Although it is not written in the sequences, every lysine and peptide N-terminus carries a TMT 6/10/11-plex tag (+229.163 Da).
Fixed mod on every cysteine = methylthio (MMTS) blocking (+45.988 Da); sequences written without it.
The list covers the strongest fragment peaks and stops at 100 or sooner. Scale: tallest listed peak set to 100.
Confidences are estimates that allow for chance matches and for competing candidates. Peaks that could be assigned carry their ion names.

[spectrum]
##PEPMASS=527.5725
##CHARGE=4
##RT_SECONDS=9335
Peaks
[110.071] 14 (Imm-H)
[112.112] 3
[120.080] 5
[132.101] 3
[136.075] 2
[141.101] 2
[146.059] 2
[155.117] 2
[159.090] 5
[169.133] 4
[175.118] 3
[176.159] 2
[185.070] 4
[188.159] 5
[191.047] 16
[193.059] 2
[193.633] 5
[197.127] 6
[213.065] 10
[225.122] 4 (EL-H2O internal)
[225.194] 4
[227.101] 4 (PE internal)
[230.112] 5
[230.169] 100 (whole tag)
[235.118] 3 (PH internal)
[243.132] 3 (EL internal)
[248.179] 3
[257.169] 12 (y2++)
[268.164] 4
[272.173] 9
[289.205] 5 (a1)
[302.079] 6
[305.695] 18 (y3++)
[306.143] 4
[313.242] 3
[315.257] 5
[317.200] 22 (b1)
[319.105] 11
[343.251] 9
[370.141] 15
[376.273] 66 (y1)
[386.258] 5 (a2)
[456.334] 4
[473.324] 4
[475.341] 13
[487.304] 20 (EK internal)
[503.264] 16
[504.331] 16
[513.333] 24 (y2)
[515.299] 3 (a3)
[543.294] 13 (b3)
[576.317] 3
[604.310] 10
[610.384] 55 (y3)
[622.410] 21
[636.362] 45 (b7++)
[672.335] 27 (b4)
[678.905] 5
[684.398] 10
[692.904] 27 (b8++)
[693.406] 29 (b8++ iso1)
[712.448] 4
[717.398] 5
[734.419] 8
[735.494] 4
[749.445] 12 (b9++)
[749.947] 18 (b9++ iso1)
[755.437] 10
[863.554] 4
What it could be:
* SPEELEKLLPHK [near certain, 99%]
Molecular formula: C88[13C]12H166N19[15N]3O26
Calculated mass: 2106.2657 Da
Mass error: -2.3 ppm
Matched intensity: 64%
Bond coverage: 8 of 11
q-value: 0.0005
Neutral mass: 2106.261 Da
Residues the ladder does not order: P2-E3, L5-K7

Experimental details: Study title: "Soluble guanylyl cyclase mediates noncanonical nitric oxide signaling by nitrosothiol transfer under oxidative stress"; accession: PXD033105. The study covers Mus musculus and Rattus norvegicus. The sample was digested using trypsin. Tandem mass spectra were obtained on Q Exactive HF.